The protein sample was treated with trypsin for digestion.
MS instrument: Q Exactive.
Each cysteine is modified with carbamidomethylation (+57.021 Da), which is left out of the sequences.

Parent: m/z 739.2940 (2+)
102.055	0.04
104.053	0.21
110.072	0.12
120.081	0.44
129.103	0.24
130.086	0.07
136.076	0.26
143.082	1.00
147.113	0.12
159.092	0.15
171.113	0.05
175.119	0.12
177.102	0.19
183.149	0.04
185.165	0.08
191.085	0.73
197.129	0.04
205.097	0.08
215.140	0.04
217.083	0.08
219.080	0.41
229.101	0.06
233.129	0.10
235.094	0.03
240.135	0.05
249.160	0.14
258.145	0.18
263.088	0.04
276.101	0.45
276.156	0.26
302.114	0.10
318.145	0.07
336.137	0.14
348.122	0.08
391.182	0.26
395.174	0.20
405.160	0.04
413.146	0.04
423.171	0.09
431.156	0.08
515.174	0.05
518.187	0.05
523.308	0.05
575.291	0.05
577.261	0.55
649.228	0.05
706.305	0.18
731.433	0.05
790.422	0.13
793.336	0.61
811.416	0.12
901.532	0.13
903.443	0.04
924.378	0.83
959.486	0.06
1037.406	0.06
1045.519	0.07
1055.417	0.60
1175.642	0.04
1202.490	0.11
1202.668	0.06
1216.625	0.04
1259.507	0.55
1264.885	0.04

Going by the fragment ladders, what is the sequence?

The 2+ precursor ion, m/z 739.2940, has neutral mass 1476.573 Da.

Take water plus a proton (19.018) as the start and read the y series from the C-terminus:
y1 147.113: +128.095 = K
y2 276.156: +129.043 = E
y3 391.182: +115.026 = D
y4 577.261: +186.079 = W
y5 706.305: +129.044 = E
y6 793.336: +87.031 = S
y7 924.378: +131.042 = M
y8 1055.417: +131.039 = M
y9 1202.490: +147.073 = F
y10 1259.507: +57.017 = G
From: last y ion; to: whole peptide (MH+); difference: 218.07 = a gap that could be A + M(+15.99), or M + S

The b ladder begins at 1.007 (a proton) and is read from the N-terminus:
b2 219.080: +218.073 = a gap that could be A + M(+15.99), or M + S
b3 276.101: +57.021 = G
b4 423.171: +147.070 = F

Sequence with mass gaps: [218.073 Da]GFMMSEWDEK.

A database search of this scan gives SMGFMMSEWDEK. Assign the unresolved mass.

218.073 = SM (calculated 218.073)
Peptide mass: 1476.572 Da (calculated).

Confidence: very high
Assigned peaks: immonium E (102.055); immonium M (104.053); immonium F (120.081); y(1)-H2O (129.103); y(1)-NH3 (130.086); y(1) (147.113); immonium W (159.092); internal GF-CO (177.102); a(2) (191.085); internal GF (205.097); internal SE (217.083); b(2) (219.080); internal MM-CO (235.094); y(2)-H2O (258.145); internal MM (263.088); b(3) (276.101); y(2) (276.156); internal WD (302.114); internal MGF (336.137); internal MSE (348.122); y(3) (391.182); a(4) (395.174); b(4)-H2O (405.160); internal EWD-H2O (413.146); b(4) (423.171); internal EWD (431.156); internal SEWD (518.187); y(4) (577.261); y(5) (706.305); y(6) (793.336); y(7) (924.378); y(8)-H2O (1037.406); y(8) (1055.417); y(9) (1202.490); y(10) (1259.507)